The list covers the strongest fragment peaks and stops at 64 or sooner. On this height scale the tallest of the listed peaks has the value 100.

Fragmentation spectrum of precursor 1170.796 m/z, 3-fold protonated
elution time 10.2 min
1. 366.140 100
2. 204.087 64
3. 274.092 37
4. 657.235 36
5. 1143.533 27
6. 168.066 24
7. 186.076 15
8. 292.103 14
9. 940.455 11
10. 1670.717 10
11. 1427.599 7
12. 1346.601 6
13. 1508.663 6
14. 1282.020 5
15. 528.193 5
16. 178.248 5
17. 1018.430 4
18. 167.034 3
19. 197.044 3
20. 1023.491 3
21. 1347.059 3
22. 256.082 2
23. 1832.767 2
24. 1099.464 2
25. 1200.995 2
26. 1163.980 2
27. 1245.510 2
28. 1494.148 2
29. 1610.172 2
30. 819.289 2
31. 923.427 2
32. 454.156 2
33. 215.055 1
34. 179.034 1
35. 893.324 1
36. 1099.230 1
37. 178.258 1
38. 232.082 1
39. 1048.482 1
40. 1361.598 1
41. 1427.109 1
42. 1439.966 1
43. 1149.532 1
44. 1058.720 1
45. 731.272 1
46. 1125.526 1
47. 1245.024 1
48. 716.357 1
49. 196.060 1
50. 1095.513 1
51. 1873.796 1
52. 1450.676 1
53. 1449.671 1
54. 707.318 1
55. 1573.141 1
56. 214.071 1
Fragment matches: -
Assignment: no reliable match

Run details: Species: Homo sapiens. Sample details: material: blood plasma IgG; clinical group: healthy control. Proteins were proteolysed with trypsin. Spectra were recorded on Orbitrap Fusion Lumos using HCD fragmentation.